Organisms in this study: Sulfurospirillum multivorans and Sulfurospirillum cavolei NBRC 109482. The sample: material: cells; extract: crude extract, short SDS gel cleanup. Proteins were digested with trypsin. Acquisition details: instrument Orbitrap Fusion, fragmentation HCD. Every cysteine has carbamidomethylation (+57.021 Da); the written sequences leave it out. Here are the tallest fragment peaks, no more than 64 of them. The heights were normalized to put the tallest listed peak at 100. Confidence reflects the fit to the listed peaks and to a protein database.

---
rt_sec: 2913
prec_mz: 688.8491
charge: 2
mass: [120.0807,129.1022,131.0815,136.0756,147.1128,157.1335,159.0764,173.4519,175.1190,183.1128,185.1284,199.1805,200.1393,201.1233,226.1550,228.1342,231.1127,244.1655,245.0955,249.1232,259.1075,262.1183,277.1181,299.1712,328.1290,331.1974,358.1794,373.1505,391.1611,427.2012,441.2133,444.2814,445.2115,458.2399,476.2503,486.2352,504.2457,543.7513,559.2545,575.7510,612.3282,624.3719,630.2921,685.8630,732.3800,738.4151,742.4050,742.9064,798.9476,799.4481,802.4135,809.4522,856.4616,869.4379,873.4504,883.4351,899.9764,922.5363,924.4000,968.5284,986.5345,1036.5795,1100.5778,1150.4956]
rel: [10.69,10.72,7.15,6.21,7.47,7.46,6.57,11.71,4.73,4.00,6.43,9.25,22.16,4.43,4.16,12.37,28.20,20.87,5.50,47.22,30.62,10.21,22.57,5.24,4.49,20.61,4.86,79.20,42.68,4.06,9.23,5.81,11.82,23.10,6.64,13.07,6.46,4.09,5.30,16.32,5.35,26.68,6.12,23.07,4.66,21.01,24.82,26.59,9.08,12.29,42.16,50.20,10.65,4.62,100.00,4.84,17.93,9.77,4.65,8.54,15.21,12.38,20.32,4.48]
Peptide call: EFNIANPM(ox)LSPK (confidence 0.99)
Mods: oxidation on M8
Calculated mass: 1375.6806 Da
Precursor error: +2.2 ppm
Share of listed intensity explained: 71%
Cleavages seen: 8 of 11
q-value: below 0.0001
Protein: Large ribosomal subunit protein uL5 (rplE, A0AA86AQP0)
Protein positions: 19-30
Neutral mass: 1375.684 Da
Residues whose order the peaks leave open: E1-F2, N6-M8
Assignments: 147.1128 y1 | 244.1655 y2 | 331.1974 y3 | 444.2814 y4 | 802.4135 y7 | 873.4504 y8 | 986.5345 y9 | 1100.5778 y10 | 277.1181 b2 | 391.1611 b3 | 504.2457 b4 | 129.1022 y1-H2O | 226.1550 y2-H2O | 624.3719 y6-CH4SO | 738.4151 y7-CH4SO | 809.4522 y8-CH4SO | 922.5363 y9-CH4SO | 968.5284 y9-H2O | 1036.5795 y10-CH4SO | 259.1075 b2-H2O | 373.1505 b3-H2O | 486.2352 b4-H2O | 249.1232 a2 | 476.2503 a4 | 157.1335 int. IA-CO | 183.1128 int. LS-H2O | 185.1284 int. IA | 200.1393 int. NI-CO | 201.1233 int. LS | 228.1342 int. NI | 245.0955 int. PM(ox) | 262.1183 int. FN | 299.1712 int. NIA | 358.1794 int. PM(ox)L | 445.2115 int. PM(ox)LS | 120.0807 Imm-F